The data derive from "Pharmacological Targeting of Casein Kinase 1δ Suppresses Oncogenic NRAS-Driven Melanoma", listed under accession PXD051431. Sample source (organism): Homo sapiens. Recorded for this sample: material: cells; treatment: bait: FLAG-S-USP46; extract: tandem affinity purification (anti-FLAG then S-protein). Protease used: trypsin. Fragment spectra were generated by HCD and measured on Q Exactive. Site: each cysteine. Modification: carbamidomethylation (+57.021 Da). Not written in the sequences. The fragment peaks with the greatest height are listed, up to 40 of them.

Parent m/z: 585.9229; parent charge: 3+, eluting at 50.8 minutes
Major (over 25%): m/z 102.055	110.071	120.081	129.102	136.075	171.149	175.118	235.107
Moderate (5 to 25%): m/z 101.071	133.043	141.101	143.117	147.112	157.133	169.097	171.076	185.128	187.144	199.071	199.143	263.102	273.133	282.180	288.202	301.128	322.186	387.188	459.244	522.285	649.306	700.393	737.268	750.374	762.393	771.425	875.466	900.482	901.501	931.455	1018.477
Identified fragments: 175.118 (y1 +R); 322.186 (y2 +F); 459.244 (y3 +H); 700.393 (y5 +LQ); 771.425 (y6 +A); 931.455 (y7 +C); 1018.477 (y8 +S); 301.128 (b2 +HY); 737.268 (b5 +FCE); 273.133 (a2); 157.133 (internal AL-CO); 185.128 (internal AL); 101.071 (immonium Q); 102.055 (immonium E); 110.071 (immonium H); 120.081 (immonium F); 133.043 (immonium C(cam)); 136.075 (immonium Y)
Candidates, best first:
- HYFCESCALQHFR as its M+1 isotope [0.90]
Mods: only the fixed ones | Elemental formula: C77H107N23O21S2 | Calculated monoisotopic mass: 1753.7453 Da | Explained intensity: 60% | Cleavages seen: 8 of 12 | Measured neutral mass: 1754.747 Da (M+1 peak) | Residues the ladder does not order: H1-Y2, F3-E5, L9-Q10